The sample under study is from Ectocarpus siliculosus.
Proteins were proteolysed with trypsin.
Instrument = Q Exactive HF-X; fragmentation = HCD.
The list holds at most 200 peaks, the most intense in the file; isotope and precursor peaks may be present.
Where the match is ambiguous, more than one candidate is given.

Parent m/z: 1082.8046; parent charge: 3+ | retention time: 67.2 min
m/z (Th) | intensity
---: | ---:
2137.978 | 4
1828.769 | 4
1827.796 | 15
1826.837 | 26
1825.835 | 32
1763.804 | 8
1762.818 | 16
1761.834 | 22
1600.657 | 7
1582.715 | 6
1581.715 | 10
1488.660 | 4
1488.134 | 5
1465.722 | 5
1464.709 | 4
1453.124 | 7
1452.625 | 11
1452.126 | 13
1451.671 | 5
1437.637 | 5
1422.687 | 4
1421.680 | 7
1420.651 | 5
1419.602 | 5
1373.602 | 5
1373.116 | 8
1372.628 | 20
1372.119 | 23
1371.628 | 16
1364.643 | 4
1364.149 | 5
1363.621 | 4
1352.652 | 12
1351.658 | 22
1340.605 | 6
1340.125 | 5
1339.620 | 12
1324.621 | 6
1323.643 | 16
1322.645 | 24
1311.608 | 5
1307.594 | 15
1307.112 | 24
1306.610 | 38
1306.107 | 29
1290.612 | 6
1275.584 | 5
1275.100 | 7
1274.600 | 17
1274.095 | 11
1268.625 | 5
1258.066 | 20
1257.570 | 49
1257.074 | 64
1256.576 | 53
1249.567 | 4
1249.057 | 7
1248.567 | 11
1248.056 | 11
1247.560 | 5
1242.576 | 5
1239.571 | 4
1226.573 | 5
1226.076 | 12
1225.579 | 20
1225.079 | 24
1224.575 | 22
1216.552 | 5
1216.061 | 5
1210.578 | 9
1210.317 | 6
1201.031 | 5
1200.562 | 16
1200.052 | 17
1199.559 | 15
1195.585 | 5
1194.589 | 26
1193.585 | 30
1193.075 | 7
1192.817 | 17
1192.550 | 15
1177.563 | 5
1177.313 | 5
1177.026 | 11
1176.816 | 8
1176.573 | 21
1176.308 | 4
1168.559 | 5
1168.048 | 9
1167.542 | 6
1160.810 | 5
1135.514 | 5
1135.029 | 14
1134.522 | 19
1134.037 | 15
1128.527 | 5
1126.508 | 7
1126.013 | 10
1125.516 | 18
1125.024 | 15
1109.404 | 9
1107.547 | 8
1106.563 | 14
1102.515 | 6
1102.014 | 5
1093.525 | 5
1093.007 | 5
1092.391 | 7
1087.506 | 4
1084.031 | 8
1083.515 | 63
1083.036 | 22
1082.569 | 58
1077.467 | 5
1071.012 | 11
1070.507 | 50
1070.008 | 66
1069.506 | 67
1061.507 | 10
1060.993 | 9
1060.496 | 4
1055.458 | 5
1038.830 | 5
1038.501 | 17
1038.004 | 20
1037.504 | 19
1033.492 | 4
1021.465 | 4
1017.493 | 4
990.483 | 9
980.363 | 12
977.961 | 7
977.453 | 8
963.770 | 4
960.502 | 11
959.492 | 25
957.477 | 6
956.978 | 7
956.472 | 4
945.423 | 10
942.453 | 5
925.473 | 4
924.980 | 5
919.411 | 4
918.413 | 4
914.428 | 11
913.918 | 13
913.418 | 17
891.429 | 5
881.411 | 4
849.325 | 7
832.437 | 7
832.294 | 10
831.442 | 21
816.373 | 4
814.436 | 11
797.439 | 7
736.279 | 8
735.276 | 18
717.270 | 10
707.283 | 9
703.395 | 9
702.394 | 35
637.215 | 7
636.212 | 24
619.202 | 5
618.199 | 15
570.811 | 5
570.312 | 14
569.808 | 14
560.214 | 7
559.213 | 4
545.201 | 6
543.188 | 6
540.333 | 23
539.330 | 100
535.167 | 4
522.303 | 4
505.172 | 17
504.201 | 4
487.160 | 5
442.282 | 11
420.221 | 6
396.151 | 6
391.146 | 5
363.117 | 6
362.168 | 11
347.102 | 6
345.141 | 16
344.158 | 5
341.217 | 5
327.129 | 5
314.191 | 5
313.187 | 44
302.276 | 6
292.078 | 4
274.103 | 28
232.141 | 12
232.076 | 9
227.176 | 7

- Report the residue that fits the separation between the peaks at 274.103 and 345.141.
  Gap: 71.038 | Match: alanine (A) | Residue mass: 71.037

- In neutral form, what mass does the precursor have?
  The value is 3245.392 Da, the product of (m/z − 1.00728) and 3.

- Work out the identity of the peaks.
  232.141 is y(2) +GR, 442.282 is y(4) +PL, 539.330 is y(5) +P, 702.394 is y(6) +Y, 831.442 is y(7) +E, 959.492 is y(8) +Q, 1106.563 is y(9) +F, 1193.585 is y(10) +S, 1322.645 is y(11) +E, 1421.680 is y(12) +V, 1581.715 is y(13) +C(+57.02), 1825.835 is y(15) +PM(+15.99), 913.418 is y(15) 2+, 977.453 is y(16) 2+ +K, 2137.978 is y(18) +PS, 1069.506 is y(18) 2+, 1134.037 is y(19) 2+ +E, 1199.559 is y(20) 2+ +M, 1256.576 is y(21) 2+ +N, 1306.107 is y(22) 2+ +V, 1371.628 is y(23) 2+ +M, 274.103 is b(3) +TGD, 345.141 is b(4) +A, 505.172 is b(5) +C(+57.02), 636.212 is b(6) +M, 735.276 is b(7) +V, 849.325 is b(8) +N, 980.363 is b(9) +M, 1109.404 is b(10) +E, 522.303 is y(5)-NH3, 942.453 is y(8)-NH3, 1176.573 is y(10)-NH3, 1761.834 is y(15)-CH4SO, 1037.504 is y(18)-CH4SO 2+, 1060.496 is y(18)-H2O 2+, 1060.993 is y(18)-NH3 2+, 1125.024 is y(19)-H2O 2+, 1224.575 is y(21)-CH4SO 2+, 1247.560 is y(21)-H2O 2+, 1248.056 is y(21)-NH3 2+, 1339.620 is y(23)-CH4SO 2+, 327.129 is b(4)-H2O, 487.160 is b(5)-H2O, 618.199 is b(6)-H2O, 717.270 is b(7)-H2O, 832.294 is b(8)-NH3, 1092.391 is b(10)-NH3, 707.283 is a(7), 232.076 is internal-AC(+57.02), 292.078 is internal-C(+57.02)M, 313.187 is internal-PSK, 347.102 is internal-DAC(+57.02), 363.117 is internal-AC(+57.02)M, 391.146 is internal-C(+57.02)MV, 314.191 is internal-PSK 13C, 540.333 is y(5) 13C, 619.202 is b(6)-H2O 13C, 637.215 is b(6) 13C, 703.395 is y(6) 13C, 736.279 is b(7) 13C, 913.918 is y(15) 2+ 13C, 960.502 is y(8) 13C, 977.961 is y(16) 2+ 13C, 1038.004 is y(18)-CH4SO 2+ 13C, 1038.501 is y(18)-CH4SO 2+ 13C2, 1070.008 is y(18) 2+ 13C, 1070.507 is y(18) 2+ 13C2, 1071.012 is y(18) 2+ 13C3, 1125.516 is y(19)-H2O 2+ 13C, 1126.013 is y(19)-H2O 2+ 13C2, 1126.508 is y(19)-H2O 2+ 13C3, 1194.589 is y(10) 13C, 1195.585 is y(10) 13C2, 1200.052 is y(20) 2+ 13C, 1200.562 is y(20) 2+ 13C2, 1225.079 is y(21)-CH4SO 2+ 13C, 1225.579 is y(21)-CH4SO 2+ 13C2, 1226.076 is y(21)-CH4SO 2+ 13C3, 1248.567 is y(21)-NH3 2+ 13C, 1257.074 is y(21) 2+ 13C, 1257.570 is y(21) 2+ 13C2, 1258.066 is y(21) 2+ 13C3, 1306.610 is y(22) 2+ 13C, 1307.112 is y(22) 2+ 13C2, 1323.643 is y(11) 13C, 1340.125 is y(23)-CH4SO 2+ 13C, 1372.119 is y(23) 2+ 13C, 1372.628 is y(23) 2+ 13C2, 1422.687 is y(12) 13C, 1582.715 is y(13) 13C, 1826.837 is y(15) 13C

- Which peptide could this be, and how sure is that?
  TGDAC(+57.02)MVNMEPSKPM(+15.99)C(+57.02)VESFQEYPPLGR
Assignment confidence: 99%

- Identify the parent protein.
  Elongation factor 1-alpha (EEF1A2, D7FZS6), residues 384 to 411.